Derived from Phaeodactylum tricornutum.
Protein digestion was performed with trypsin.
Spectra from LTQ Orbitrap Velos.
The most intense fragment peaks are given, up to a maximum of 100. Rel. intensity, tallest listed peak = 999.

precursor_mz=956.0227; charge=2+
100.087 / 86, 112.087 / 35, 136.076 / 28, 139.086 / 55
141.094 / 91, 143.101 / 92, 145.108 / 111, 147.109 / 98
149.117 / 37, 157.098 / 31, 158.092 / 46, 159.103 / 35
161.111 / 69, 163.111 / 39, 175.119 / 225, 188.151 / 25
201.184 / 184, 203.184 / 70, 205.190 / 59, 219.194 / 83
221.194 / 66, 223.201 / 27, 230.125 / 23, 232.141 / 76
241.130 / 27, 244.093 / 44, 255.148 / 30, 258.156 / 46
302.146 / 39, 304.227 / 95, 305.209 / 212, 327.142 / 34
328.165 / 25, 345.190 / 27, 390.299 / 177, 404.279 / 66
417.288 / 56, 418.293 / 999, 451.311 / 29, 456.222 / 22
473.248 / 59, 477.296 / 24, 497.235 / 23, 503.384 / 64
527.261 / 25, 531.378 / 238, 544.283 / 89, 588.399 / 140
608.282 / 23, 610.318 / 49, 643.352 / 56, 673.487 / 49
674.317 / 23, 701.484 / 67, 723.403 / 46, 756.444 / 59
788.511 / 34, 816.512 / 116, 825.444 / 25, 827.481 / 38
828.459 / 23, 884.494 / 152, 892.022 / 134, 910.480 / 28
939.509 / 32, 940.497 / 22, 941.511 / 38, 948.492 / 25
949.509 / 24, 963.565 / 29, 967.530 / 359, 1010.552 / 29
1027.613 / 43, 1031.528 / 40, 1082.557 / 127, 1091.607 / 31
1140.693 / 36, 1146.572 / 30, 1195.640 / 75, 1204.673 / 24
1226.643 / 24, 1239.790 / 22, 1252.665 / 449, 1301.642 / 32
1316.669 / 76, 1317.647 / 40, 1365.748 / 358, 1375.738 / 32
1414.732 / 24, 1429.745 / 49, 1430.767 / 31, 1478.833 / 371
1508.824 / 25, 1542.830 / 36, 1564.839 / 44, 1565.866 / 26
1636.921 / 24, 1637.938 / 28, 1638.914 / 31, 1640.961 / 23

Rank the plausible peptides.
[iTRAQ8plex]-LIGLDM[Oxidation]GALVAGASM[Oxidation]R
Confidence in the match: secure

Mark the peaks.
175.119 (y1), 608.282 (y6), 948.492 (y10), 418.293 (b1), 531.378 (b2), 588.399 (b3), 701.484 (b4), 816.512 (b5), 1091.607 (b8), 158.092 (y1-NH3), 258.156 (y2-CH4SO), 345.190 (y3-CH4SO), 473.248 (y5-CH4SO), 544.283 (y6-CH4SO), 643.352 (y7-CH4SO), 884.494 (y10-CH4SO), 1031.528 (y11-CH4SO), 1316.669 (y14-CH4SO), 1429.745 (y15-CH4SO), 1027.613 (b8-CH4SO), 1140.693 (b9-CH4SO), 390.299 (a1), 503.384 (a2), 673.487 (a4), 112.087 (imm(R-NH3))

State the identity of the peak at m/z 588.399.
m/z 588.399 is labelled b3, which refers to the first 3 residues (LIG), charge 1+.

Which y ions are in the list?
y1, y6 and y10.

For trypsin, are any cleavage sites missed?
Count: 0.

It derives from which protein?
Clp R domain-containing protein (PTTT1_LOCUS43589, A0A8J9SDY3), residues 137 to 152.